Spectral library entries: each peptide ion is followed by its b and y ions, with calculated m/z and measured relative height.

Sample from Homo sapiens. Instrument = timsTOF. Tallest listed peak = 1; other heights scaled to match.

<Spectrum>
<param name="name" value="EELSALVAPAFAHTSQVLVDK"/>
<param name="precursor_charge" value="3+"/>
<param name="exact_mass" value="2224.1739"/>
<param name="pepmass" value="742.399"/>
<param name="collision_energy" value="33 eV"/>
<mzs>259.09 262.14 361.21 372.18 459.21 474.29 530.25 573.36 622.84 643.33 701.42 706.88 719.37 742.40 742.40 788.45 791.93 813.44 848.48 876.45 883.99 889.50 927.51 932.99 982.53 984.05 1026.56 1097.59 1412.75 1483.79</mzs>
<intensities>0.14 0.41 0.34 0.37 0.18 0.12 0.27 0.20 0.26 0.35 0.17 0.46 0.29 1.00 0.80 0.15 0.78 0.12 0.38 0.38 0.57 0.17 0.50 0.38 0.13 0.29 0.17 0.13 0.13 0.27</intensities>
<annotation>"b_2" "y_2" "y_3" "b_3" "b_4" "y_4" "b_5" "y_5" "y_11++" "b_6" "y_6" "y_13++" "b_14++" "b_7" "y_14++" "y_7" "y_15++" "b_8" "y_16++" "b_17++" "y_17++" "y_8" "y_18++" "b_18++" "b_19++" "y_19++" "y_9" "y_10" "y_13" "y_14"</annotation>
</Spectrum>

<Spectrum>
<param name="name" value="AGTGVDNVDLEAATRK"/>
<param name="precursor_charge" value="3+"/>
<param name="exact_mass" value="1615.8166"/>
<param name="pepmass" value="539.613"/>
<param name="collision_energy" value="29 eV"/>
<mzs>273.67 287.14 394.73 452.25 475.30 546.34 616.32 665.85 675.38 694.36 773.40 788.46 829.37 903.49 1116.60 1330.70</mzs>
<intensities>0.38 0.23 0.64 0.36 0.33 0.46 0.60 0.23 0.28 1.00 0.36 0.50 0.38 0.26 0.37 0.18</intensities>
<annotation>"y_5++" "b_4" "y_7++" "y_8++" "y_4" "y_5" "y_11++" "y_12++" "y_6" "y_13++" "y_15++" "y_7" "b_9" "y_8" "y_10" "y_12"</annotation>
</Spectrum>

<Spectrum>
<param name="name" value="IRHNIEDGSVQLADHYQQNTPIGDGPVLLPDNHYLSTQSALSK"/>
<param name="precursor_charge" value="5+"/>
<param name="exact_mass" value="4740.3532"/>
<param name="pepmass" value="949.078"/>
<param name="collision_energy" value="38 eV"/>
<mzs>347.23 511.75 521.29 625.32 633.36 634.38 674.85 681.86 732.36 763.42 780.89 821.44 837.43 893.97 924.95 934.52 943.50 988.98 992.03 1020.54 1053.01 1078.06 1097.58 1106.57 1110.03 1121.57 1160.56 1163.11 1211.63 1262.16 1265.63 1294.14 1348.69 1380.16 1433.75</mzs>
<intensities>0.53 0.30 0.25 0.67 0.47 0.41 0.48 0.24 0.57 0.29 0.47 0.22 0.47 0.87 0.63 0.26 0.50 0.30 0.32 0.35 0.23 0.58 0.27 0.60 0.66 0.32 0.47 0.62 0.44 1.00 0.35 0.49 0.15 0.30 0.23</intensities>
<annotation>"y_3" "b_9++" "b_4" "b_11++" "y_6" "b_5" "y_12++" "b_12++" "y_13++" "b_6" "y_14++" "y_8" "y_15++" "y_16++" "b_16++" "y_9" "y_17++" "b_17++" "y_18++" "y_19++" "b_18++" "y_20++" "y_10" "y_21++" "b_19++" "b_10" "b_20++" "y_22++" "y_23++" "y_24++" "b_22++" "b_23++" "y_12" "b_25++" "b_13"</annotation>
</Spectrum>

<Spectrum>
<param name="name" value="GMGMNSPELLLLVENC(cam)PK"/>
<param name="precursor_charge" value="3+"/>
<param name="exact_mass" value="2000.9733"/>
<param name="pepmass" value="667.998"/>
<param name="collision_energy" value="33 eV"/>
<mzs>246.09 373.68 404.20 430.22 486.76 518.24 543.30 599.85 647.28 675.26 712.89 746.35 756.41 804.30 813.43 859.43 917.39 972.52 1030.47 1085.60 1143.55 1256.64</mzs>
<intensities>0.54 0.90 0.31 0.86 0.96 0.47 0.80 1.00 0.48 0.40 0.77 0.50 0.24 0.58 0.52 0.59 0.37 0.50 0.28 0.50 0.49 0.19</intensities>
<annotation>"b_3" "y_6++" "y_3" "y_7++" "y_8++" "y_4" "y_9++" "y_10++" "y_5" "b_7" "y_12++" "y_6" "y_13++" "b_8" "y_14++" "y_7" "b_9" "y_8" "b_10" "y_9" "b_11" "b_12"</annotation>
</Spectrum>

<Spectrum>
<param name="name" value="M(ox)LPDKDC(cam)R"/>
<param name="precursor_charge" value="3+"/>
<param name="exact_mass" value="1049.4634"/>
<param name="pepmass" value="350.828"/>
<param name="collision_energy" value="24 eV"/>
<mzs>335.15 347.15 395.68 450.18 578.27 693.30 790.35</mzs>
<intensities>1.00 0.50 0.44 0.61 0.40 0.51 0.21</intensities>
<annotation>"y_2" "y_5++" "y_6++" "y_3" "y_4" "y_5" "y_6"</annotation>
</Spectrum>

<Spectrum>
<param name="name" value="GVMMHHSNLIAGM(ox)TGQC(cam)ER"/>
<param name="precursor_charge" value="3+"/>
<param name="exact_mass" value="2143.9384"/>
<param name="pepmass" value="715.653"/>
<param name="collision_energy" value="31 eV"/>
<mzs>447.69 477.69 504.23 560.77 592.25 649.27 750.32 954.38 1025.41</mzs>
<intensities>0.36 1.00 0.68 0.91 0.55 0.54 0.57 0.59 0.28</intensities>
<annotation>"b_8++" "y_8++" "b_9++" "b_10++" "y_4" "y_5" "y_6" "y_8" "y_9"</annotation>
</Spectrum>

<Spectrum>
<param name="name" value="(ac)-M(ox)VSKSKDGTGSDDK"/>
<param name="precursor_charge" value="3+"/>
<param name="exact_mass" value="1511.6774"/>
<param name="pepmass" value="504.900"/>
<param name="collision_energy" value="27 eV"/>
<mzs>311.64 461.71 504.25 505.23 569.27 591.28 662.32 679.29 922.41</mzs>
<intensities>0.69 0.32 1.00 0.84 0.49 0.34 0.52 0.29 0.35</intensities>
<annotation>"y_6++" "y_9++" "b_4" "y_10++" "y_11++" "b_5" "y_13++" "y_7" "y_9"</annotation>
</Spectrum>

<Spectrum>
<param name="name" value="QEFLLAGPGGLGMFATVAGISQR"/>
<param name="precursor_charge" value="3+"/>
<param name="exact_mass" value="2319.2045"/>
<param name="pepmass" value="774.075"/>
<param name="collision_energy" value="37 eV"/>
<mzs>560.32 631.34 631.35 702.38 730.42 759.40 831.47 902.51 970.50 1049.57 1083.58 1140.60 1237.64 1271.65</mzs>
<intensities>0.71 1.00 0.52 0.31 0.18 0.31 0.36 0.28 0.38 0.27 0.49 0.24 0.38 0.48</intensities>
<annotation>"y_5" "b_5" "y_6" "b_6" "y_7" "b_7" "y_8" "y_9" "b_10" "y_10" "b_11" "b_12" "y_12" "b_13"</annotation>
</Spectrum>